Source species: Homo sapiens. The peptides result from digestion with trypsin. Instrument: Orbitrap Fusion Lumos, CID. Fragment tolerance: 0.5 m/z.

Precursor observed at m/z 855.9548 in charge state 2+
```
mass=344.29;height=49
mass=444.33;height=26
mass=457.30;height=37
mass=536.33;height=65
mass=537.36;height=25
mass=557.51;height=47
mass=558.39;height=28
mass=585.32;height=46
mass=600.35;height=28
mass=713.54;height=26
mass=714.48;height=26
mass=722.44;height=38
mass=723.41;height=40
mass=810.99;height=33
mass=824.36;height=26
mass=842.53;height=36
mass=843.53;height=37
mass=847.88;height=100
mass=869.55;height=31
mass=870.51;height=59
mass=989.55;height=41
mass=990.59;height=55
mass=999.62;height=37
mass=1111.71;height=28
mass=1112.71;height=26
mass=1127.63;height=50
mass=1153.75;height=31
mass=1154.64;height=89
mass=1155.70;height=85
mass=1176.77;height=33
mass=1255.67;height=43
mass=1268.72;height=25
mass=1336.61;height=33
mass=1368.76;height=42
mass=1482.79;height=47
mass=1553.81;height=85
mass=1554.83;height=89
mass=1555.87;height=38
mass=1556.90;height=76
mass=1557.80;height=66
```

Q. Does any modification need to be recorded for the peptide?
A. Reportable modification: yes; a TMT 6/10/11-plex tag on the N-terminus, carbamidomethylation on C8 and a TMT 6/10/11-plex tag on K9.

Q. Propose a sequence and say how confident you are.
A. [TMT6plex]-NLQQEFWC[Carbamidomethyl]K[TMT6plex]
Est. probability: 99%
Also possible: nothing close

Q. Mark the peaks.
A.
536.33 → y(2)+
344.29 → b(1)+
557.51 → a(3)+
585.32 → b(3)+
989.55 → b(6)+
722.44 → y(3)+
457.30 → b(2)+
842.53 → b(5)+
869.55 → y(4)+
713.54 → b(4)+
824.36 → b(5)-H2O+
537.36 → y(2)+ 13C

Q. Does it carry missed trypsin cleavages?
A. No site was missed.

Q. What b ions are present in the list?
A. b1, b2, b3, b4, b5 and b6.

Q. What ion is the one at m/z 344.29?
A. Ion: b(1)+. m/z: 344.29. Corresponds to the first residue (N), charge 1+.

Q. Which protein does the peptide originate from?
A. Nuclear pore complex protein Nup160 (NUP160, Q12769), residues 522 to 530.